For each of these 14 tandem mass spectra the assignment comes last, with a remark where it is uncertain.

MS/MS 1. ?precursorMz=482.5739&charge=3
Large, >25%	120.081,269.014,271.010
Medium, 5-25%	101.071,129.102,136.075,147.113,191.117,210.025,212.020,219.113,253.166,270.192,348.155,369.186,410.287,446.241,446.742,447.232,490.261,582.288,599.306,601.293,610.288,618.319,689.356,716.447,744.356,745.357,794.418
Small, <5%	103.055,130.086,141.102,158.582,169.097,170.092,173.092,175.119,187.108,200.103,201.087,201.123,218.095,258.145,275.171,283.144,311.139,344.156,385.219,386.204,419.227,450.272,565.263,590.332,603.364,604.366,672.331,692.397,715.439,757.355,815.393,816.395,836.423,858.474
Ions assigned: 101.071 -> Q immonium | 120.081 -> F immonium | 129.102 -> y1-H2O | 130.086 -> y1-NH3 | 136.075 -> Y immonium | 147.113 -> y1 | 173.092 -> internal AE-CO | 191.117 -> a2 | 200.103 -> internal AQ | 201.087 -> internal AE | 219.113 -> b2 | 258.145 -> y2-NH3 | 275.171 -> y2 | 283.144 -> internal YF-CO | 311.139 -> internal YF | 344.156 -> internal QSQ | 348.155 -> b3 | 385.219 -> y3-H2O | 386.204 -> y3-NH3 | 490.261 -> y4 | 582.288 -> a5 | 601.293 -> y5-NH3 | 610.288 -> b5 | 618.319 -> y5 | 672.331 -> y6-NH3 | 689.356 -> y6 | 757.355 -> b6 | 836.423 -> y7
Peptide call: FAEVYFAQSQQK, very high, 99%

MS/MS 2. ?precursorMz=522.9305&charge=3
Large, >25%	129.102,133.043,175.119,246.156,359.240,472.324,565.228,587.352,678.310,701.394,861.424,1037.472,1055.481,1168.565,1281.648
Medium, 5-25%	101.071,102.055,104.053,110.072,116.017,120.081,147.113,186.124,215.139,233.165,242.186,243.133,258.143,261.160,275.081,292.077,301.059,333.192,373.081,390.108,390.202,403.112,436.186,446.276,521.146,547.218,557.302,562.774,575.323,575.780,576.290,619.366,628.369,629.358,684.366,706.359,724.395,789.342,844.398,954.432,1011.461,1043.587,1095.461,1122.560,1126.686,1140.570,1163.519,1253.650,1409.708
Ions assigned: 102.055 -> E immonium | 104.053 -> M immonium | 120.081 -> F immonium | 133.043 -> C(cam) immonium | 175.119 -> y1 | 186.124 -> b2 | 215.139 -> internal LE-CO | 233.165 -> internal FL-CO | 243.133 -> internal LE | 246.156 -> y2 | 261.160 -> internal FL | 275.081 -> internal C[+57.0215]N | 292.077 -> internal MC[+57.0215] | 333.192 -> b3 | 359.240 -> y3 | 390.108 -> internal C[+57.0215]ND | 390.202 -> internal FLE | 446.276 -> b4 | 472.324 -> y4 | 521.146 -> internal MC[+57.0215]ND | 575.323 -> b5 | 587.352 -> y5 | 684.366 -> y6-NH3 | 701.394 -> y6 | 706.359 -> b6 | 844.398 -> y7-NH3 | 861.424 -> y7 | 1095.461 -> b9
Peptide call: GKFLEMC[+57.0215]NDLLAR, very high, 99%

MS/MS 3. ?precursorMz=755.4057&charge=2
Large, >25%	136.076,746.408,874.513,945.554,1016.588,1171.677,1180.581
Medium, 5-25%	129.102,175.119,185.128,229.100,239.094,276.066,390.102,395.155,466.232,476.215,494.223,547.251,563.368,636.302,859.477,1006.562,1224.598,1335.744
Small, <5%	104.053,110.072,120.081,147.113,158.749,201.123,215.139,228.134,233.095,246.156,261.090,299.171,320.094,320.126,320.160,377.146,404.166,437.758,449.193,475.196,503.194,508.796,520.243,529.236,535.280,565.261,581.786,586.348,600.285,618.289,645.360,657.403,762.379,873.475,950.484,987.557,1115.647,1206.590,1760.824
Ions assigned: 120.081 -> F immonium | 129.102 -> y1-H2O | 136.076 -> Y immonium | 147.113 -> y1 | 228.134 -> internal GVA | 299.171 -> internal GVAA | 320.126 -> b3-H2O | 320.160 -> internal YGV | 377.146 -> b4-H2O | 395.155 -> b4 | 437.758 -> y7++ | 466.232 -> a5 | 476.215 -> b5-H2O | 494.223 -> b5 | 508.796 -> y9++ | 547.251 -> b6-H2O | 563.368 -> y4 | 565.261 -> b6 | 618.289 -> b7-H2O | 636.302 -> b7 | 746.408 -> precursor-H2O++ | 874.513 -> y7 | 945.554 -> y8 | 1016.588 -> y9 | 1115.647 -> y10 | 1335.744 -> y12
Peptide call: SSYGVAAPVDFLRK, very high, 99%

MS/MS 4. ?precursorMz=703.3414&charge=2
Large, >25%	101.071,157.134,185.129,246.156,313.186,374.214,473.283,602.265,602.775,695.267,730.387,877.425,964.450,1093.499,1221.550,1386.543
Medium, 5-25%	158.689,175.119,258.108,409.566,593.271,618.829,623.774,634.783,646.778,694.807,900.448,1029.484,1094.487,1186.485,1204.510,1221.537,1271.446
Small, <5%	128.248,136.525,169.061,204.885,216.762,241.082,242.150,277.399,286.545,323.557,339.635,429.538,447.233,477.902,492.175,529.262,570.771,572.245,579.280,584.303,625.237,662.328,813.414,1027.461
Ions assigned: 101.071 -> Q immonium | 157.134 -> a2 | 175.119 -> y1 | 185.129 -> b2 | 242.150 -> internal LQ | 246.156 -> y2 | 258.108 -> internal QE | 313.186 -> b3 | 374.214 -> y3 | 473.283 -> y4 | 492.175 -> internal QESM[+15.9949] | 529.262 -> b5 | 730.387 -> y6 | 877.425 -> y7 | 900.448 -> y8-CH4SO | 964.450 -> y8 | 1093.499 -> y9 | 1221.550 -> y10
Peptide call: ALQESM[+15.9949]QEVQAR, very high, 99%

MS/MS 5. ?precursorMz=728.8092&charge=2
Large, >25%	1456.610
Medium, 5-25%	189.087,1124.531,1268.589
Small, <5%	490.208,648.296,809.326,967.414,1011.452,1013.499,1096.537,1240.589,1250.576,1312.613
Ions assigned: 490.208 -> b4 | 648.296 -> y5 | 809.326 -> b7 | 967.414 -> y8 | 1456.610 -> precursor
Peptide call: MRSDGFDEESQR, low, 60%

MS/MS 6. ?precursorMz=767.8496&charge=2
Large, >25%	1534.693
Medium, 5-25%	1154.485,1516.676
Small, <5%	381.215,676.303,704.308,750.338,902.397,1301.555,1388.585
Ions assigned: 381.215 -> y3 | 676.303 -> b5 | 902.397 -> b7 | 1154.485 -> b9 | 1301.555 -> b10 | 1388.585 -> b11 | 1534.693 -> precursor
Peptide call: NFREEPEHDFSK, high, 90%

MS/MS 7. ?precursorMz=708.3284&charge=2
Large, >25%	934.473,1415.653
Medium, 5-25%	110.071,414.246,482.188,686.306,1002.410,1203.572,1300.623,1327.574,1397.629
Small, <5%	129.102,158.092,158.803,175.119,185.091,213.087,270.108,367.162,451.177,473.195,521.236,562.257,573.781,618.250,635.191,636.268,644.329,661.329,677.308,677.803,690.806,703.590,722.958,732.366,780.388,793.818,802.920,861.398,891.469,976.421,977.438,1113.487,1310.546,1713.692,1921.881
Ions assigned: 158.092 -> y1-NH3 | 175.119 -> y1 | 185.091 -> a2 | 213.087 -> b2 | 270.108 -> b3 | 367.162 -> b4 | 414.246 -> y4 | 482.188 -> b5 | 521.236 -> internal PGPDPG | 573.781 -> y12++ | 618.250 -> b7-H2O | 636.268 -> b7 | 934.473 -> y10 | 1002.410 -> b11 | 1203.572 -> y13 | 1300.623 -> y14 | 1415.653 -> precursor
Peptide call: DPGPDPGPGPDPAAR, very high, 99%

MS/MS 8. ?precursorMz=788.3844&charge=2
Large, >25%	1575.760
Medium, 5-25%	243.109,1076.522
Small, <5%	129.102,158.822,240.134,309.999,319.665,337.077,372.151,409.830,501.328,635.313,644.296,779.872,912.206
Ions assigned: 129.102 -> y1-H2O | 243.109 -> b2 | 372.151 -> b3 | 779.872 -> precursor-NH3++ | 1076.522 -> y11 | 1575.760 -> precursor
Peptide call: NQEKPSNSESSLGAK, low, 60%

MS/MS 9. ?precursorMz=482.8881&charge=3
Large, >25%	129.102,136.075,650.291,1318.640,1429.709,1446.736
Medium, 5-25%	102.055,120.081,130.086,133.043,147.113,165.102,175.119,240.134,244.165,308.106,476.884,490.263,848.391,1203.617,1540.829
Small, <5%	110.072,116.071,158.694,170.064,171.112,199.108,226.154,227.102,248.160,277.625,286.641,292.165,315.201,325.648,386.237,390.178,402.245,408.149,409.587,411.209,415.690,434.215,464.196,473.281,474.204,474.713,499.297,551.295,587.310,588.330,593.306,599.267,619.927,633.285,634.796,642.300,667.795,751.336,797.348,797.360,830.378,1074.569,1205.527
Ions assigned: 116.071 -> y2-NH3++ | 120.081 -> F immonium | 129.102 -> y1-H2O | 130.086 -> y1-NH3 | 133.043 -> C(cam) immonium | 136.075 -> Y immonium | 147.113 -> y1 | 248.160 -> y2 | 292.165 -> b2 | 325.648 -> y6++ | 390.178 -> b6-H2O++ | 415.690 -> y8-H2O++ | 476.884 -> precursor-H2O+++ | 490.263 -> y5 | 599.267 -> b4 | 633.285 -> y11-H2O++ | 642.300 -> y11++ | 650.291 -> y6 | 751.336 -> y7 | 797.360 -> b6 | 830.378 -> y8-H2O | 848.391 -> y8
Peptide call: YKFC[+57.0215]PTC[+57.0215]GNATK, very high, 99%

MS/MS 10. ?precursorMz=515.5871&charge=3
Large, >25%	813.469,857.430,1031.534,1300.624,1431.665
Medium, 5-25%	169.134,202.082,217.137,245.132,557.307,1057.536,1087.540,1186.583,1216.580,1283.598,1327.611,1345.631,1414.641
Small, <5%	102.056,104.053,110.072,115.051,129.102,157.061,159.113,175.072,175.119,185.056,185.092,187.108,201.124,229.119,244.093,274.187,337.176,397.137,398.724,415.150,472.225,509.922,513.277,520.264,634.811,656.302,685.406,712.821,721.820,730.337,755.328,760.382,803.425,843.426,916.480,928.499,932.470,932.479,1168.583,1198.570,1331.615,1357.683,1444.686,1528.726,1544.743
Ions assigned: 102.056 -> E immonium | 104.053 -> M immonium | 175.119 -> y1 | 217.137 -> a2 | 244.093 -> internal NE | 245.132 -> b2 | 398.724 -> y6-NH3++ | 520.264 -> y8-H2O++ | 813.469 -> y6 | 928.499 -> y7 | 1057.536 -> y8 | 1186.583 -> y9 | 1283.598 -> y10-NH3 | 1300.624 -> y10 | 1414.641 -> y11-NH3 | 1431.665 -> y11 | 1544.743 -> precursor
Peptide call: IMNEEDPEKQRR, very high, 99%

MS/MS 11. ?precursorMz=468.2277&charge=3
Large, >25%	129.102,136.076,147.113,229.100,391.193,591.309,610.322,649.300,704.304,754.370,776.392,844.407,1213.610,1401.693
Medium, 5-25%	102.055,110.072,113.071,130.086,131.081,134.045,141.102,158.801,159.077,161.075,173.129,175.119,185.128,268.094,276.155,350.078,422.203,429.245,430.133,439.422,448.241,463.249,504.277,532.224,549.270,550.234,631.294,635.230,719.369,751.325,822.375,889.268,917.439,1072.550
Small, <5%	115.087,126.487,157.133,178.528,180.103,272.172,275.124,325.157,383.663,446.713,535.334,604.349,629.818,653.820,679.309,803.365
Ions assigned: 102.055 -> E immonium | 110.072 -> H immonium | 136.076 -> Y immonium | 175.119 -> y1 | 275.124 -> b2 | 325.157 -> b6++ | 391.193 -> y3 | 504.277 -> y4 | 532.224 -> b5-H2O | 550.234 -> b5 | 591.309 -> y5 | 631.294 -> b6-H2O | 649.300 -> b6 | 754.370 -> y6
Peptide call: HHTSSVYSISER, very high, 99%

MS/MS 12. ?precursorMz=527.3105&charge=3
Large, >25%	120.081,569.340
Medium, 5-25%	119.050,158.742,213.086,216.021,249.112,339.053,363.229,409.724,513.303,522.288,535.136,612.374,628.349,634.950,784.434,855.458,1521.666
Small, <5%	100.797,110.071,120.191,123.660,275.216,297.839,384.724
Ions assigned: 513.303 -> b6 | 569.340 -> y5 | 612.374 -> b7 | 784.434 -> y7 | 855.458 -> y8
Peptide call: TGVLAAVLASQPSIPR, high, 90%

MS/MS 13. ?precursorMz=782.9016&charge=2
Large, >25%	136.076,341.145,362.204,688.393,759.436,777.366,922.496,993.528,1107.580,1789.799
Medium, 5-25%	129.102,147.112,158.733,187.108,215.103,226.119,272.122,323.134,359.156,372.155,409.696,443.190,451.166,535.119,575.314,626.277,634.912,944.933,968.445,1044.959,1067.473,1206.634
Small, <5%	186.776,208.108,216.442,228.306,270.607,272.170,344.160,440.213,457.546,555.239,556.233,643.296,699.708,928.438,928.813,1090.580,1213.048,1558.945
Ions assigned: 129.102 -> y1-H2O | 136.076 -> Y immonium | 147.112 -> y1 | 187.108 -> a2 | 215.103 -> b2 | 272.122 -> b3 | 341.145 -> b4-H2O | 359.156 -> b4 | 362.204 -> y3 | 440.213 -> b5-H2O | 555.239 -> b6-NH3 | 575.314 -> y5 | 626.277 -> b7-NH3 | 643.296 -> b7 | 688.393 -> y6 | 759.436 -> y7 | 922.496 -> y8 | 993.528 -> y9 | 1107.580 -> y10 | 1206.634 -> y11
Peptide call: VDGSVNAYAINVSQK, very high, 99%

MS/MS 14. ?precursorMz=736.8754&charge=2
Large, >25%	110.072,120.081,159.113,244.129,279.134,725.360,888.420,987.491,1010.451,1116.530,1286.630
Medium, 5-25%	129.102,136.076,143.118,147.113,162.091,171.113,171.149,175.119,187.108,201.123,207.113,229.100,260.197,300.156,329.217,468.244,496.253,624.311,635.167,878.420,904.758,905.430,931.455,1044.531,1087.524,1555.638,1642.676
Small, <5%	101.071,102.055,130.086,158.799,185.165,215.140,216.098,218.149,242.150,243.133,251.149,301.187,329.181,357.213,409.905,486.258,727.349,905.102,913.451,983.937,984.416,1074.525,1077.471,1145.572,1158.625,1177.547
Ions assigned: 101.071 -> Q immonium | 102.055 -> E immonium | 120.081 -> F immonium | 136.076 -> Y immonium | 143.118 -> internal GL-CO | 159.113 -> a2 | 171.113 -> internal GL | 175.119 -> y1 | 187.108 -> b2 | 215.140 -> internal LE-CO | 216.098 -> internal QS | 243.133 -> internal LE | 244.129 -> b3 | 300.156 -> internal GLE | 329.217 -> a4 | 357.213 -> b4 | 468.244 -> b5-H2O | 486.258 -> b5 | 496.253 -> y4 | 624.311 -> y5 | 725.360 -> y6 | 888.420 -> y7 | 987.491 -> y8 | 1116.530 -> y9 | 1286.630 -> y11
Peptide call: SVGLEVYTQSFSR, very high, 99%

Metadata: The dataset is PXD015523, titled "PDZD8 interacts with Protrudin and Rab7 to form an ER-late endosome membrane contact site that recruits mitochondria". Source organism: Homo sapiens. The study identifies interaction partners of the ER protein PDZD8 and of Protrudin (ZFYVE27) to characterise an ER–late endosome membrane contact site. Endogenous proteins were immunoprecipitated from crosslinked HCT116 cells with anti-PDZD8 or anti-Protrudin antibodies, or without antibody as control, in three biological replicates each, and analysed by label-free mass spectrometry. DSP-crosslinked HCT116 lysates; antibody pull-down on protein G magnetic beads, on-column trypsin digestion, C18 StageTips; 50 cm PepMap column, 140 min gradient, Q Exactive Plus, data-dependent top-10 HCD; MaxQuant/Andromeda peak lists. Protease used: trypsin. Spectrometer: Q Exactive Plus. Peaks come from MaxQuant's processed lists, in which most multiply charged fragments are given as 1+.